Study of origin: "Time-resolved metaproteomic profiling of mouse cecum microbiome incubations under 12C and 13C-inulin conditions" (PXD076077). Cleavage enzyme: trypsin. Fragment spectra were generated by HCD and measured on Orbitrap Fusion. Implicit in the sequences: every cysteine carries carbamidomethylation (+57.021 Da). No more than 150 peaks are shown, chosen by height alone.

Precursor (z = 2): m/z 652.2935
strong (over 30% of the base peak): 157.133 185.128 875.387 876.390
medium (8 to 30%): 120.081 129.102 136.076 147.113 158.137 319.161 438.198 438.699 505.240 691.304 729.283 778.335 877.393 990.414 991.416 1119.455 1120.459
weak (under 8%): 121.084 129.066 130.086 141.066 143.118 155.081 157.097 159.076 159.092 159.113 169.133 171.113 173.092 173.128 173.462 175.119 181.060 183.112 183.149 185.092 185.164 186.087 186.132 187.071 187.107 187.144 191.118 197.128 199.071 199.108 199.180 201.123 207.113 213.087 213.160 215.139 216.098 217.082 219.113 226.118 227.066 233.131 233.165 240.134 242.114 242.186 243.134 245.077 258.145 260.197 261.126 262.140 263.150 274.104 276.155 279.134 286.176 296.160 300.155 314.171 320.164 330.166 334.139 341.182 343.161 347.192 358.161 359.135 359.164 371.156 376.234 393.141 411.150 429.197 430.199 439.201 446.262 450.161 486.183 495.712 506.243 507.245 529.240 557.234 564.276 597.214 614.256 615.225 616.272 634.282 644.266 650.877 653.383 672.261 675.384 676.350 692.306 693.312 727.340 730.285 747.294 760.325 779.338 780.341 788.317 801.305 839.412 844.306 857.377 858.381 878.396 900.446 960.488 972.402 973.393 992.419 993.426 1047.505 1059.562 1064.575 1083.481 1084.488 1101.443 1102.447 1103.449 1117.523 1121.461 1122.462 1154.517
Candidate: ALEDPSGEWGDK, almost certain, 99%
Calculated mass: 1302.5728 Da | Error: -0.3 ppm | Bonds covered: 10 of 11 | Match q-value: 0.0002
Assignments:
mz,ion
147.113,y1
262.140,y2
319.161,y3
505.240,y4
634.282,y5
691.304,y6
778.335,y7
875.387,y8
438.198,y8 2+
990.414,y9
495.712,y9 2+
1119.455,y10
185.128,b2
314.171,b3
429.197,b4
129.102,y1-H2O
130.086,y1-NH3
616.272,y5-H2O
760.325,y7-H2O
857.377,y8-H2O
972.402,y9-H2O
973.393,y9-NH3
1101.443,y10-H2O
296.160,b3-H2O
157.133,a2
286.176,a3
157.097,internal-PS-CO
159.076,internal-GE-CO
185.092,internal-PS
187.071,internal-GE
213.087,internal-DP
215.139,internal-LE-CO
217.082,internal-ED-CO
227.066,internal-ED-H2O
242.114,internal-PSG
243.134,internal-LE
245.077,internal-ED
274.104,internal-SGE
358.161,internal-LED
359.135,internal-WGD
371.156,internal-PSGE
557.234,internal-PSGEW
614.256,internal-PSGEWG
159.092,imm(W)
158.137,a2 isotope
186.132,b2 isotope
320.164,y3 isotope
359.164,internal-LED isotope
430.199,b4 isotope
438.699,y8 2+ isotope
439.201,y8 2+ 2nd isotope
506.243,y4 isotope
507.245,y4 2nd isotope
692.306,y6 isotope
693.312,y6 2nd isotope
779.338,y7 isotope
780.341,y7 2nd isotope
858.381,y8-H2O isotope
876.390,y8 isotope
877.393,y8 2nd isotope
878.396,y8 3rd isotope
991.416,y9 isotope
992.419,y9 2nd isotope
993.426,y9 3rd isotope
1102.447,y10-H2O isotope
1103.449,y10-H2O 2nd isotope
1120.459,y10 isotope
1121.461,y10 2nd isotope
1122.462,y10 3rd isotope